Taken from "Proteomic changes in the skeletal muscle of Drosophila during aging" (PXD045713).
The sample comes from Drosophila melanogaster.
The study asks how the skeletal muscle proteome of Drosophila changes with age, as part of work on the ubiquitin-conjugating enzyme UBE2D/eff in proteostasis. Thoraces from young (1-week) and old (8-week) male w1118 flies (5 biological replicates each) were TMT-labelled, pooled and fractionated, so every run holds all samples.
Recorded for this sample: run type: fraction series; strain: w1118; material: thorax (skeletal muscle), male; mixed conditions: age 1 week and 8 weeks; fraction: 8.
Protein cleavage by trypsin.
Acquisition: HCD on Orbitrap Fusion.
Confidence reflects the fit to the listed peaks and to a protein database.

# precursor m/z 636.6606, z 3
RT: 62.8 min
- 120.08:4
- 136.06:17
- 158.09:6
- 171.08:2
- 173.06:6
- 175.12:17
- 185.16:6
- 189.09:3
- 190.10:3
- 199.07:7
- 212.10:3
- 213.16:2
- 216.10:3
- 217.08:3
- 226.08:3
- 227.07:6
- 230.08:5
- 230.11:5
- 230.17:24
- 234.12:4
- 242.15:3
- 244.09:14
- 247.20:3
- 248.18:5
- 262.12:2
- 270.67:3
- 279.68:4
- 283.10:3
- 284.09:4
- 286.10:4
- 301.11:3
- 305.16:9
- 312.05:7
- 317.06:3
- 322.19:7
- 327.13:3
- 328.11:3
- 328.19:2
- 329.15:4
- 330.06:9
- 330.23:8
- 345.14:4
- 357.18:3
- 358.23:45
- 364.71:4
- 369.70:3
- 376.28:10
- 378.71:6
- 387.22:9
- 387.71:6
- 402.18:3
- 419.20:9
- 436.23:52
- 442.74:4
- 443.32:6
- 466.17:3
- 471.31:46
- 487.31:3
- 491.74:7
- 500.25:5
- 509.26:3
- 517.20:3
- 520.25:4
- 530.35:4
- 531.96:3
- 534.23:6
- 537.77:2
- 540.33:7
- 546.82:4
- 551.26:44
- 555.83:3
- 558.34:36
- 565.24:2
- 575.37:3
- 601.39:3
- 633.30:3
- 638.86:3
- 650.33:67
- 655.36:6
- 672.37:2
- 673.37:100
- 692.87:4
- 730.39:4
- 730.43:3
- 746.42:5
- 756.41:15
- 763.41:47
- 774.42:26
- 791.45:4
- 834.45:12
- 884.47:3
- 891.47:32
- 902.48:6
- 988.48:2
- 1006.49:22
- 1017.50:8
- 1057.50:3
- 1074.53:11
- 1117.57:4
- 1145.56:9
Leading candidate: [TMT6plex]-QLSDTQDGALVDNFR
Confidence: very high
PTMs: a TMT 6/10/11-plex tag on the N-terminus | Error: +0.6 ppm | Matched intensity: 81% | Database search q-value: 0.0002 | Observed mass: 1906.960 Da
Labelled peaks: 673.37 is b4 | 650.33 is y5 | 436.23 is y3 | 763.41 is y6 | 471.31 is b2 | 358.23 is b1 | 551.26 is y4 | 558.34 is b3 | 891.47 is y8 | 774.42 is b5 | 230.17 is intact tag | 1006.49 is y9 | 175.12 is y1 | 756.41 is b5-H2O | 244.09 is internal QD | 834.45 is y7 | 1074.53 is b8 | 1145.56 is b9 | 305.16 is y2-NH3 | 419.20 is y3-NH3 | 1017.50 is b7 | 330.23 is a1 | 199.07 is internal DT-H2O | 322.19 is y2 | 540.33 is b3-H2O | 185.16 is internal LV-CO | 902.48 is b6 | 173.06 is internal DG | 158.09 is y1-NH3 | 655.36 is b4-H2O | 443.32 is a2 | 534.23 is y4-NH3 | 230.08 is internal DN | 230.11 is internal TQ | 746.42 is a5 | 1117.57 is a9 | 530.35 is a3 | 234.12 is internal NF-CO | 120.08 is F immonium | 329.15 is internal VDN | 345.14 is internal DTQ | 1057.50 is b8-NH3 | 216.10 is internal QD-CO | 301.11 is internal QDG | 327.13 is internal DTQ-H2O | 189.09 is internal DT-CO | 633.30 is y5-NH3 | 217.08 is internal DT | 242.15 is internal GAL | 884.47 is b6-H2O | 212.10 is internal TQ-H2O | 357.18 is internal DGAL | 328.19 is internal LVD | 988.48 is y9-H2O | 262.12 is internal NF | 213.16 is internal LV